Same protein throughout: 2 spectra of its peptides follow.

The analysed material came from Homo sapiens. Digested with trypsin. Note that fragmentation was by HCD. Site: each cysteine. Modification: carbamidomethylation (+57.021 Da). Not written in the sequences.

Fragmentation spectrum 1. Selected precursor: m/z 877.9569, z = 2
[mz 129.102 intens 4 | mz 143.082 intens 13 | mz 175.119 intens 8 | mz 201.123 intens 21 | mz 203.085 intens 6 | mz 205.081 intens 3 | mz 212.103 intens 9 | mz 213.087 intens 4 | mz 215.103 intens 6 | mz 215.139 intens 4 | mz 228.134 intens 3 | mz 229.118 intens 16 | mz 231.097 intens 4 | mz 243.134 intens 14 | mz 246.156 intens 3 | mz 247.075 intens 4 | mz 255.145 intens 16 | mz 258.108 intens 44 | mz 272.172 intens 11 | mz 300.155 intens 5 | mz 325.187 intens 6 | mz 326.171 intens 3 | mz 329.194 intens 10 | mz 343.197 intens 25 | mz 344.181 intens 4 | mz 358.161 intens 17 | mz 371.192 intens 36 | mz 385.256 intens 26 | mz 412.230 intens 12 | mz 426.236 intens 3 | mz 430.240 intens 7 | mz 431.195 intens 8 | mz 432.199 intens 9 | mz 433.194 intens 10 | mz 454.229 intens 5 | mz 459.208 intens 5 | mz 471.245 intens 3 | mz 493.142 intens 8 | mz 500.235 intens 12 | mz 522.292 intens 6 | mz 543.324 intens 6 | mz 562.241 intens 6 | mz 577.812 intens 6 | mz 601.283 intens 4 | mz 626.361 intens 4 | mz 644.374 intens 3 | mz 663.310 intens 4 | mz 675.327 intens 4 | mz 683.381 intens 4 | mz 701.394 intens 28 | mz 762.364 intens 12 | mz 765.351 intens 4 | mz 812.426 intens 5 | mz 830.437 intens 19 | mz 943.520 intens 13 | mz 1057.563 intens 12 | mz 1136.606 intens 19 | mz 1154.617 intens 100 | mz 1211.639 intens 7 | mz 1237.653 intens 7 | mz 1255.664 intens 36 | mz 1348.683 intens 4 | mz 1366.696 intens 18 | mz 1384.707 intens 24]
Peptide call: [Carbamyl]-VDIETPNLEGTLTGPR (90%)
Annotation:
* 143.082 = b1
* 175.119 = y1
* 201.123 = internal DI-28
* 212.103 = internal PN
* 213.087 = internal ET-18
* 215.139 = internal TL
* 228.134 = internal NL
* 229.118 = internal DI
* 231.097 = internal ET
* 243.134 = internal IE
* 255.145 = y2-17
* 258.108 = b2
* 272.172 = y2
* 300.155 = internal LEG
* 325.187 = internal PNL
* 326.171 = internal IET-18
* 329.194 = y3
* 343.197 = a3
* 344.181 = internal IET
* 358.161 = internal DIE
* 371.192 = b3
* 412.230 = y4-18
* 426.236 = internal TPNL
* 430.240 = y4
* 454.229 = internal PNLE
* 459.208 = internal DIET
* 500.235 = b4
* 543.324 = y5
* 577.812 = y11^2+
* 601.283 = b5
* 626.361 = y6-18
* 644.374 = y6
* 683.381 = y7-18
* 701.394 = y7
* 812.426 = y8-18
* 830.437 = y8
* 943.520 = y9
* 1057.563 = y10
* 1136.606 = y11-18
* 1154.617 = y11
* 1237.653 = y12-18
* 1255.664 = y12
* 1366.696 = y13-18
* 1384.707 = y13

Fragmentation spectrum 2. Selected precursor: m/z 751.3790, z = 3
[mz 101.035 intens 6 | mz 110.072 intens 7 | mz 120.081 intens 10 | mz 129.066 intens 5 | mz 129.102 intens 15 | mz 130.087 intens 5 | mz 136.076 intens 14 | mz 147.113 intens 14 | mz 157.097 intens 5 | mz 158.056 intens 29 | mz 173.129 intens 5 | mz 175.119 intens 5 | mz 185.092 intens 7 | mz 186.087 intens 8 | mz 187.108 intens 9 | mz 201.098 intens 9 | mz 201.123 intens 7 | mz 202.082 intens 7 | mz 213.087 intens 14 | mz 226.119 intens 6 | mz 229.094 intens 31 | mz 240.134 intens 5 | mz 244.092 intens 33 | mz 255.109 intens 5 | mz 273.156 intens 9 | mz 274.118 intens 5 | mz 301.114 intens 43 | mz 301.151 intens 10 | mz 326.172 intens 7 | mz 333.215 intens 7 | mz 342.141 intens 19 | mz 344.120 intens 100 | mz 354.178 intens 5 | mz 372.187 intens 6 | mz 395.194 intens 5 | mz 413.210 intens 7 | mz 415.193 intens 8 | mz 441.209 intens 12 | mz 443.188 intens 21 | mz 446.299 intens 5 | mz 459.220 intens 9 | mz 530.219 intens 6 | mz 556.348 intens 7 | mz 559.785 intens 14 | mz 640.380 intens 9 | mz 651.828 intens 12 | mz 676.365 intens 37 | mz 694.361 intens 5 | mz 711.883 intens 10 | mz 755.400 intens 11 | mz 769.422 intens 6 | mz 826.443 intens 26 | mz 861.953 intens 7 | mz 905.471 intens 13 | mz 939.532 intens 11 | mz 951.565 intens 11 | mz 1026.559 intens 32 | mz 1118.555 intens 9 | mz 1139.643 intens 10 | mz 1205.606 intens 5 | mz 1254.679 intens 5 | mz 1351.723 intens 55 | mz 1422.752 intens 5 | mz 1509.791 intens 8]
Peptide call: [Carbamyl]-GGADVSGGVSAPDISLGEGHLSVK (99%)
Annotation:
* 101.035 = b1
* 110.072 = H immonium
* 129.066 = internal GA
* 129.102 = y1-18
* 130.087 = y1-17
* 147.113 = y1
* 157.097 = internal GV
* 158.056 = b2
* 173.129 = internal IS-28
* 185.092 = internal PD-28
* 187.108 = internal VS
* 201.098 = a3
* 201.123 = internal IS
* 202.082 = internal SGG
* 213.087 = internal PD
* 229.094 = b3
* 244.092 = internal GAD
* 301.151 = internal VSGG
* 326.172 = internal PDI
* 333.215 = y3
* 344.120 = b4
* 415.193 = a5
* 443.188 = b5
* 446.299 = y4
* 530.219 = b6
* 640.380 = y6
* 676.365 = y13^2+
* 711.883 = y14^2+
* 755.400 = y15^2+
* 769.422 = y7
* 826.443 = y8
* 861.953 = y18^2+
* 905.471 = y19^2+
* 939.532 = y9
* 1026.559 = y10
* 1139.643 = y11
* 1254.679 = y12
* 1351.723 = y13
* 1422.752 = y14
* 1509.791 = y15

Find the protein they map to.
Neuroblast differentiation-associated protein AHNAK (AHNAK, Q09666).